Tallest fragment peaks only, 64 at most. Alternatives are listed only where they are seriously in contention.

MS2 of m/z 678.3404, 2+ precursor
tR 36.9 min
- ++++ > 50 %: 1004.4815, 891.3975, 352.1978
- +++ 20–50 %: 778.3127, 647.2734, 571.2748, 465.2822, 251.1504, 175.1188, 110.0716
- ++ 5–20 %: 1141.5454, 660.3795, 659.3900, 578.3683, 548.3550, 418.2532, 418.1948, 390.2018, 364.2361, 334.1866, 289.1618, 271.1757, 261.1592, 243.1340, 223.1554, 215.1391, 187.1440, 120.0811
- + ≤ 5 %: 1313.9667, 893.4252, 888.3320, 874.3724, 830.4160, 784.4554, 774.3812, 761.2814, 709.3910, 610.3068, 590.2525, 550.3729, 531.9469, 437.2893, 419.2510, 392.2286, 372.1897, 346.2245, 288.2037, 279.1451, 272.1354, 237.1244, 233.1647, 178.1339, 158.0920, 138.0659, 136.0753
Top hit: TLHIIMGGDENR
Estimated confidence: high, 99%
PTMs: none
Formula: C56H94N18O19S
Monoisotopic mass: 1354.6663 Da
Precursor mass error: -0.1 ppm
Cleavages seen: 8 of 11
From protein: Pregnancy-specific beta-1-glycoprotein 8 (PSG8, Q9UQ74)
Position in protein: 121-132
Species: Homo sapiens
Measured neutral mass: 1354.666 Da
Residues the ladder does not order: T1-L2, G8-E10
Fragment annotation:
mz,ion
110.0716,immonium H
158.0920,y1-17
175.1188,y1
187.1440,a2
215.1391,b2
223.1554,LH-28 internal
251.1504,LH internal
272.1354,y2-17
289.1618,y2
334.1866,b3-18
352.1978,b3
364.2361,LHI internal
437.2893,a4
465.2822,b4
550.3729,a5
571.2748,y10(2+)
578.3683,b5
590.2525,y5
647.2734,y6
761.2814,y7-17
778.3127,y7
874.3724,y8-17
891.3975,y8
1004.4815,y9
1141.5454,y10

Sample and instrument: The sample was sourced from Homo sapiens. MS/MS fragmentation: HCD.